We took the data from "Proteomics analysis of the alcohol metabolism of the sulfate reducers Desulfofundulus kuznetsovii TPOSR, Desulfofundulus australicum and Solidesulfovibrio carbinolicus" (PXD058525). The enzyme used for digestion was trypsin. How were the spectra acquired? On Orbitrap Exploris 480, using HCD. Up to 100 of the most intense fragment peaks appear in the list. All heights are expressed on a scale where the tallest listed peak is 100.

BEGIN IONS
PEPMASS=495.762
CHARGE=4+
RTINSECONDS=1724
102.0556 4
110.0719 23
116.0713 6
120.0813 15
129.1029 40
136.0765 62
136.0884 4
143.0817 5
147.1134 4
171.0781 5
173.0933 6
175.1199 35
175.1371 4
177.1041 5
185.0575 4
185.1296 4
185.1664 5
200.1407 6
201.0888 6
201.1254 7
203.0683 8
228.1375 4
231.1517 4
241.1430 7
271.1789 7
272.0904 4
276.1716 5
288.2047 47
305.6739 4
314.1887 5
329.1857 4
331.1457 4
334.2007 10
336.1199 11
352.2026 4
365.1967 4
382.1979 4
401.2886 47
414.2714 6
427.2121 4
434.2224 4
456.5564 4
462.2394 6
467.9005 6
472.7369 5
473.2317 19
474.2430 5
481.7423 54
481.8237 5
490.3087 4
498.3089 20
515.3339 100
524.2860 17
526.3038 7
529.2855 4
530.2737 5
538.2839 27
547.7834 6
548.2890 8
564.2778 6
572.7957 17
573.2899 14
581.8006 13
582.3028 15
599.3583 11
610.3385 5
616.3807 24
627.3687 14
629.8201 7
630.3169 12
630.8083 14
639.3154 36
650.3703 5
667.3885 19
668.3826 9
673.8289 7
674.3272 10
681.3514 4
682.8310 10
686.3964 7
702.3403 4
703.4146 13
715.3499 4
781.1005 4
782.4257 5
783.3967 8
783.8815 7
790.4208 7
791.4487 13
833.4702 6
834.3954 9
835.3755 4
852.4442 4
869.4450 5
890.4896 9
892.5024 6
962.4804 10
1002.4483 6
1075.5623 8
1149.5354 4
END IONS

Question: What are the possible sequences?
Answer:
  KFTLHYGDLSDSTNLIR - confident, 99%

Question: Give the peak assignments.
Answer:
175.1199: y1
288.2047: y2
401.2886: y3
515.3339: y4
616.3807: y5
703.4146: y6
276.1716: b2
490.3087: b4
627.3687: b5
314.1887: b5^2
790.4208: b6
962.4804: b8
481.7423: b8^2
1075.5623: b9
538.2839: b9^2
581.8006: b10^2
639.3154: b11^2
682.8310: b12^2
271.1789: y2-17
498.3089: y4-17
599.3583: y5-17
610.3385: b5-17
305.6739: b5-17^2
472.7369: b8-18^2
473.2317: b8-17^2
572.7957: b10-18^2
573.2899: b10-17^2
630.8083: b11-17^2
673.8289: b12-18^2
185.0575: internal-SD-18
200.1407: internal-NL-28
201.1254: internal-LS
203.0683: internal-SD
228.1375: internal-NL
329.1857: internal-TNL
336.1199: internal-YGD
352.2026: internal-TLH
110.0719: H immonium
120.0813: F immonium
136.0765: Y immonium
582.3028: b10^2+i
674.3272: b12-18^2+i